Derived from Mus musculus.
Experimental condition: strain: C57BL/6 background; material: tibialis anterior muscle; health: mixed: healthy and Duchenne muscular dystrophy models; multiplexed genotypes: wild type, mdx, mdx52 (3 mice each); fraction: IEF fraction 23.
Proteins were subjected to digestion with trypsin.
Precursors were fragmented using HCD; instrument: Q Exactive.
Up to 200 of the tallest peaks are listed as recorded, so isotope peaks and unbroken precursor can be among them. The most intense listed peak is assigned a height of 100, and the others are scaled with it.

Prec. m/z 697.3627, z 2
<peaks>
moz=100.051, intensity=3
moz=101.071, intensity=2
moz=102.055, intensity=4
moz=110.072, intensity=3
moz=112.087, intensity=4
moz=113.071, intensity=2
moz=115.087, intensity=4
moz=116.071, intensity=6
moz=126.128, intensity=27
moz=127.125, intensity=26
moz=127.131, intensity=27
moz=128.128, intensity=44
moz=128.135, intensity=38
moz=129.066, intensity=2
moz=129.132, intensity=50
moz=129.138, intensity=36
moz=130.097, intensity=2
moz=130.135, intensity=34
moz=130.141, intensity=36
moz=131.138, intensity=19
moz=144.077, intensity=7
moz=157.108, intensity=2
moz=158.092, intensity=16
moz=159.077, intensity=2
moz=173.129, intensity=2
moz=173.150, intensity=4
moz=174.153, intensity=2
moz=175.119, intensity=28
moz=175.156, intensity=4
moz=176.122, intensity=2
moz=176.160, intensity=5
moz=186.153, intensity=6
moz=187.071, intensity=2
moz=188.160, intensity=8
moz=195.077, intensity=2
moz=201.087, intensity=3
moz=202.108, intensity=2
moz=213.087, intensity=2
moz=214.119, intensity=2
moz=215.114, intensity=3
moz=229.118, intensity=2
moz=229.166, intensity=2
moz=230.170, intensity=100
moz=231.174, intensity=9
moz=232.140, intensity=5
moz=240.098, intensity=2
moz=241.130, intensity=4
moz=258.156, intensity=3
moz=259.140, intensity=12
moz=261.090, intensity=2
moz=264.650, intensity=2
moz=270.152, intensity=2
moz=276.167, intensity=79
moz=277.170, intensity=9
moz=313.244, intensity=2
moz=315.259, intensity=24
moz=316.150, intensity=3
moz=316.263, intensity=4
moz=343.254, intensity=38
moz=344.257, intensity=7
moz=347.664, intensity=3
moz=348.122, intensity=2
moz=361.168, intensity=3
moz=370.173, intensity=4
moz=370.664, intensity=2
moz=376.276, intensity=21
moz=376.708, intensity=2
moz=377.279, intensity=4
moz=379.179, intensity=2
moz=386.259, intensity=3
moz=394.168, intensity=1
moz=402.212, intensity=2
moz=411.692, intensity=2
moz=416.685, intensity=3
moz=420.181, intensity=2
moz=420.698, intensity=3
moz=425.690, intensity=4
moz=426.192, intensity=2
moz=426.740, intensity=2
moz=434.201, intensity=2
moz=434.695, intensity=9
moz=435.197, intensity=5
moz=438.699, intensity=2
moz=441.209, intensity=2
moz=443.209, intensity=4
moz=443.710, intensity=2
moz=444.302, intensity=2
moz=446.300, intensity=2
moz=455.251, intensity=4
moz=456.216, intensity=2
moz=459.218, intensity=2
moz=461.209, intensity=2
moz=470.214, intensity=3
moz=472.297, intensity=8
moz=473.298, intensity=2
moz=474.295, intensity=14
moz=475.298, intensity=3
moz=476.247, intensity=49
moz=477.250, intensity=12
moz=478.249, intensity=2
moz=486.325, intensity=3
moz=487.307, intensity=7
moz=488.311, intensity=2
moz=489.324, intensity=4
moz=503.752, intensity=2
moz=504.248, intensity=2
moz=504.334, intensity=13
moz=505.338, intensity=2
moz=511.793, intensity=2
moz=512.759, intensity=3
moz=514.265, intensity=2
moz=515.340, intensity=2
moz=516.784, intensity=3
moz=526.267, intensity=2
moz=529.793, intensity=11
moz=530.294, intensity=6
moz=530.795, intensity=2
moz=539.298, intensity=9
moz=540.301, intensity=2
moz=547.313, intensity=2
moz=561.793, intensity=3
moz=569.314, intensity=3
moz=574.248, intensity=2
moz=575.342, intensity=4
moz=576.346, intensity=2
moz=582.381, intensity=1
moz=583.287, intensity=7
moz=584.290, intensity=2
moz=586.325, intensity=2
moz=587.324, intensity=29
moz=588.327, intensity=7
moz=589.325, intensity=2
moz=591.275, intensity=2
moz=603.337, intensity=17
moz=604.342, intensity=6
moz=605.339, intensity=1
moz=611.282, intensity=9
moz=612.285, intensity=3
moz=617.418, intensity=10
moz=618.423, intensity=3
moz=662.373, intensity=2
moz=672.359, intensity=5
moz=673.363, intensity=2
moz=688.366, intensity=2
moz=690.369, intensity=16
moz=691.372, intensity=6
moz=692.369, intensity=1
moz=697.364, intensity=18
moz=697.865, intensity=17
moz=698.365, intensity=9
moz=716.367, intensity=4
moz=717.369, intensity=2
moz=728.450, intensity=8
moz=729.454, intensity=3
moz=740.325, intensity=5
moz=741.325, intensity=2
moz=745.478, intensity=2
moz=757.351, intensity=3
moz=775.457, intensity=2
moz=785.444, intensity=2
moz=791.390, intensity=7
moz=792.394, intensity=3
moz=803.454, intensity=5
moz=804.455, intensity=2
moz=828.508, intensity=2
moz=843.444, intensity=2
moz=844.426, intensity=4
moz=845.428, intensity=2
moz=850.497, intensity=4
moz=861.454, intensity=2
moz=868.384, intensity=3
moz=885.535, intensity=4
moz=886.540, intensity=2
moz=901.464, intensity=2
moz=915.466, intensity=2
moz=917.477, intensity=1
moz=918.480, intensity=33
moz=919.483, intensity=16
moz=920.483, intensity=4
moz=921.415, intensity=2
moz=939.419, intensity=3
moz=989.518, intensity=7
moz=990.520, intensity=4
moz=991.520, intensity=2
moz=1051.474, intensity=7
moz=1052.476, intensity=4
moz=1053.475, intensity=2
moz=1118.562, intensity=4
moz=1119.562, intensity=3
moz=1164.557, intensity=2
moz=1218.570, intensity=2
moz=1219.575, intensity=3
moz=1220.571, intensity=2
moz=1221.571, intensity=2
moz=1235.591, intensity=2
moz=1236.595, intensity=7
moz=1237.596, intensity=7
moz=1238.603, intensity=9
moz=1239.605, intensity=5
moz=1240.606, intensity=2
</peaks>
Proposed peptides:
1. [+229.1629]-LMESLDAETR: 99%
Mods: a TMT 6/10/11-plex tag on the N-terminus
Precursor error: -0.9 ppm
Intensity explained: 68%
Cleavages seen: 9 of 9
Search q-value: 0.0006
From protein: Mitochondrial intermediate peptidase (Mipep, A6H611)
Residues the ladder does not order: none
Labelled peaks:
y1: 175.119
y2: 276.167
y4: 476.247
y5: 591.275
y7: 791.390
y9: 1051.474
b1: 343.254
b2: 474.295
b3: 603.337
b4: 690.369
b5: 803.454
b6: 918.480
b7: 989.518
b8: 1118.562
y1-H2O: 157.108
y1-NH3: 158.092
y2-H2O: 258.156
y2-NH3: 259.140
y4-NH3: 459.218
y5-NH3: 574.248
b4-H2O: 672.359
b5-H2O: 785.444
a1: 315.259
a2: 446.300
a3: 575.342
a4: 662.373
a5: 775.457
precursor^2+: 697.364
int DA-CO: 159.077
int DA: 187.071
int AE: 201.087
int LD: 229.118
int ME: 261.090
int SLD: 316.150
int MES: 348.122
int MESL: 461.209
imm(E): 102.055
imm(R-NH3): 112.087
cleaved tag: 230.170
reporter ion: 126.128
reporter ion: 127.125
reporter ion: 127.131
reporter ion: 128.128
reporter ion: 128.135
reporter ion: 129.132
reporter ion: 129.138
reporter ion: 130.135
reporter ion: 130.141
reporter ion: 131.138
y1 M+1: 176.122
cleaved tag M+1: 231.174
y2 M+1: 277.170
a1 M+1: 316.263
b1 M+1: 344.257
b2 M+1: 475.298
y4 M+1: 477.250
y4 M+2: 478.249
a3 M+1: 576.346
b3 M+1: 604.342
b4-H2O M+1: 673.363
b4 M+1: 691.372
b4 M+2: 692.369
precursor^2+ M+1: 697.865
precursor^2+ M+2: 698.365
y7 M+1: 792.394
b5 M+1: 804.455
b6 M+1: 919.483
b6 M+2: 920.483
b7 M+1: 990.520
b7 M+2: 991.520
y9 M+1: 1052.476
y9 M+2: 1053.475
b8 M+1: 1119.562